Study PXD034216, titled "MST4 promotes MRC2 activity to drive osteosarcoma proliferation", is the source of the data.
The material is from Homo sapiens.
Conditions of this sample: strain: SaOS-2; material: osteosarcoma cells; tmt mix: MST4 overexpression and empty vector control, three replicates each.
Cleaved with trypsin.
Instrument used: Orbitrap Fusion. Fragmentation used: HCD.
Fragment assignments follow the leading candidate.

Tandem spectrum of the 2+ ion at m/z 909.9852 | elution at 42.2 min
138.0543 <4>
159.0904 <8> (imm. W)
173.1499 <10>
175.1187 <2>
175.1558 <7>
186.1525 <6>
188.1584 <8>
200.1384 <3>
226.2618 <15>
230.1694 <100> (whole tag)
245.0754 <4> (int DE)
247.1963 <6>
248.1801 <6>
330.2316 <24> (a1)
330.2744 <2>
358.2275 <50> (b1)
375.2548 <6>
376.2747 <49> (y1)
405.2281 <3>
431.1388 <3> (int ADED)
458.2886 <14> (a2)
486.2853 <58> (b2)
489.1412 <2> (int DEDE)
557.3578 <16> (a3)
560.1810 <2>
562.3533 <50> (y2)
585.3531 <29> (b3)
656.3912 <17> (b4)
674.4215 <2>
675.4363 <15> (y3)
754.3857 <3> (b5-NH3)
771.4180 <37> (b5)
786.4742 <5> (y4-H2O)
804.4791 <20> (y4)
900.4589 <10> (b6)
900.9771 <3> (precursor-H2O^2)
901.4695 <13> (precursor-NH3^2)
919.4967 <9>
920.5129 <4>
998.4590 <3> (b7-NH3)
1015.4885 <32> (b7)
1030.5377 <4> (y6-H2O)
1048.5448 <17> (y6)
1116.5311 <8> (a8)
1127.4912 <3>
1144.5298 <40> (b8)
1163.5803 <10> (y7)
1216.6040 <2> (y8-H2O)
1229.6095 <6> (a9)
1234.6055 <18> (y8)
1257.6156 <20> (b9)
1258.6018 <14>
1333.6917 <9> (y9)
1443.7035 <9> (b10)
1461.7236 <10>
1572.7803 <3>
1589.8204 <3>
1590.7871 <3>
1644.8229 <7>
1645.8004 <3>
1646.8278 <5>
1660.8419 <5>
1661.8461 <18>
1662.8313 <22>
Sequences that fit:
* (tmt)-QQVADEDEIWK(tmt), 99%
Mods: a TMT 6/10/11-plex tag on the N-terminus and a TMT 6/10/11-plex tag on K11; Chemical formula: C75[13C]8H129N17[15N]2O26; Calculated mass: 1817.9565 Da; Mass error: -0.4 ppm; Share of listed intensity explained: 79%; Cleavages seen: 10 of 10; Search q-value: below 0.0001; Stretches of unproven order: none